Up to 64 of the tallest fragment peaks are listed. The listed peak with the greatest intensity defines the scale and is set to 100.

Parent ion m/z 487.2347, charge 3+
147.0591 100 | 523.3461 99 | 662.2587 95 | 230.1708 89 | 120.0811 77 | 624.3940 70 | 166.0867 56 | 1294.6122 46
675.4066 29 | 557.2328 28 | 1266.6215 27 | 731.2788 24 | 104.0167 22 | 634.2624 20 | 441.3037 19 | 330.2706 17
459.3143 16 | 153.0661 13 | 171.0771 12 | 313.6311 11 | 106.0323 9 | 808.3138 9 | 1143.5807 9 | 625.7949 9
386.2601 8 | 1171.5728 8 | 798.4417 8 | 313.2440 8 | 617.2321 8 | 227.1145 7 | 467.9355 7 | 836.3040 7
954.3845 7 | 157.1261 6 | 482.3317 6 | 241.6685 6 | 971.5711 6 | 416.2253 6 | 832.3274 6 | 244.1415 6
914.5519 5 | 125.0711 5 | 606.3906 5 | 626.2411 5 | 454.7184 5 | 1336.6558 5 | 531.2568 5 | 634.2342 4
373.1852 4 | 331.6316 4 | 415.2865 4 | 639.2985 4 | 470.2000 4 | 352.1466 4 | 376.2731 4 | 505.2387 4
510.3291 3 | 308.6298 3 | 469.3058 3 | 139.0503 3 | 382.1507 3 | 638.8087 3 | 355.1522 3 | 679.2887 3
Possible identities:
1) SREDC[Propionamide]C[Propionamide]TK[TMT6plex]F (99%)
Mods: propionamide on C5, propionamide on C6 and a TMT 6/10/11-plex tag on K8
Calculated mass: 1458.6798 Da
Precursor error: +1.7 ppm
Bond coverage: 6 of 8
Taxon: Mus musculus
Stretches of unproven order: S1-R2, D4-C5
Labelled peaks:
- y1, 166.09
- y2, 523.35
- y3, 624.39
- y4, 798.44
- b2, 244.14
- b3, 373.19
- b5, 662.26
- b5^2+, 331.63
- b6, 836.30
- b8, 1294.61
- b2-NH3, 227.11
- b4-H2O, 470.20
- b8-H2O^2+, 638.81
- b8-NH3^2+, 639.30
- a5, 634.26
- a6, 808.31
- a8, 1266.62
- int(TK[TMT6plex]-H2O), 441.30
- int(TK[TMT6plex]), 459.31
- imm(F), 120.08
- intact tag, 230.17

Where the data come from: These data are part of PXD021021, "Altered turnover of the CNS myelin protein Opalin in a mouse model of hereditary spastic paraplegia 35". This sample is of Mus musculus origin. The sample: material: brain myelin; mixed conditions: wild type and FA2H knockout at 6, 13 and 17 months. Proteins were cut into peptides with trypsin. Run on LTQ Orbitrap Velos. The software merged each recognised isotope cluster into one peak at charge 1.